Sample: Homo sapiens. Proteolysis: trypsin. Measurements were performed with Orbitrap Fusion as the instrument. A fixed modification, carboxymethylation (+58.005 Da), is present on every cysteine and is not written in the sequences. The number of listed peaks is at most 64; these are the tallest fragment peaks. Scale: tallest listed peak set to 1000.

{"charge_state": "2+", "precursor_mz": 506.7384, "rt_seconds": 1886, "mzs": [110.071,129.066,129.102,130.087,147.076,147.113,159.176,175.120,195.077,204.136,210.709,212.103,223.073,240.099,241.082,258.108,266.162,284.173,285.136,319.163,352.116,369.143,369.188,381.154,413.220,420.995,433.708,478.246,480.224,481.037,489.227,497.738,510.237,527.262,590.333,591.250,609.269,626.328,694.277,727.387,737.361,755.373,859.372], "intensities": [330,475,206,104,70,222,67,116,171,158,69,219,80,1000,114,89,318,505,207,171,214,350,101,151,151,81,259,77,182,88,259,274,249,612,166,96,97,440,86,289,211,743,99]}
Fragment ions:
- imm(H), 110.071
- y1-H2O, 129.102
- y1-NH3, 130.087
- y1, 147.113
- b2-H2O, 240.099
- b2-NH3, 241.082
- b2, 258.108
- y2-H2O, 266.162
- y2, 284.173
- b3-H2O, 369.143
- y6-H2O++, 369.188
- int NEH, 381.154
- y3, 413.220
- y7-NH3++, 433.708
- int VNEH, 480.224
- prec-H2O++, 497.738
- y4-NH3, 510.237
- y4, 527.262
- y5, 626.328
- y6-H2O, 737.361
- y6, 755.373
Sequence: EQEVNEHK
Reliability: 0.99
Molecular formula: C41H65N13O17 | Bonds covered: 6 of 7 | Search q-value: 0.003 | Cleavage: one end was not made by the enzyme